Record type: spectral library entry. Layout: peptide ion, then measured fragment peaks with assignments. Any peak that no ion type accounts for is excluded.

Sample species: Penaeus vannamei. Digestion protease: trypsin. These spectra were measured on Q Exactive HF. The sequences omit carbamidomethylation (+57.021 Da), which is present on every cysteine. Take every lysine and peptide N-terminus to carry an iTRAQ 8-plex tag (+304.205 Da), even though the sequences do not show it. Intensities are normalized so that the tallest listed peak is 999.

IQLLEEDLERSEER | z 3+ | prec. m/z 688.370
102.055 191 immonium E
175.119 558 y1
304.161 630 y2
338.671 187 y5^2
390.296 126 a1
418.291 999 b1
459.735 532 y7^2
517.249 136 y8^2
546.351 290 b2
581.770 137 y9^2
646.294 125 y10^2
659.436 219 b3
702.834 87 y11^2
759.372 155 y12^2
814.891 184 y13-NH3^2
Probability correct: 99%

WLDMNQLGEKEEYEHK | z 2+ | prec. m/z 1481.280
110.072 72 immonium H
229.116 227 int LD
305.210 360 tag ion
451.316 783 y1
463.295 281 a1
491.290 750 b1
576.380 93 a2
588.375 573 y2
604.374 357 b2
699.404 65 y3-H2O
717.419 126 y3
719.401 999 b3
850.442 165 b4
880.483 193 y4
964.483 217 b5
991.515 46 y5-H2O
1009.526 99 y5
1064.545 46 a6
1092.544 298 b6
1122.078 59 y13^2
1138.569 116 y6
1205.625 187 b7
1256.126 53 b15^2
1262.645 65 b8
1391.690 92 b9
1472.275 92 parent-H2O^2
1570.868 80 y7
1756.930 156 y9
1870.017 61 y10
Probability correct: 99%

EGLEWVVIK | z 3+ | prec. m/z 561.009
102.055 60 immonium E
159.091 753 immonium W
185.165 110 int VI-CO
213.160 30 int VI
258.160 45 int WV-CO
282.703 63 y2^2
286.154 35 int WV
305.209 113 tag ion
434.251 125 b1
451.314 999 y1
491.274 118 b2
564.399 543 y2
576.359 47 a3
604.360 181 b3
663.470 292 y3
705.405 48 a4
733.401 789 b4
762.539 44 y4
891.488 104 a5
919.480 401 b5
1018.548 179 b6
1117.620 54 b7
Probability correct: 99%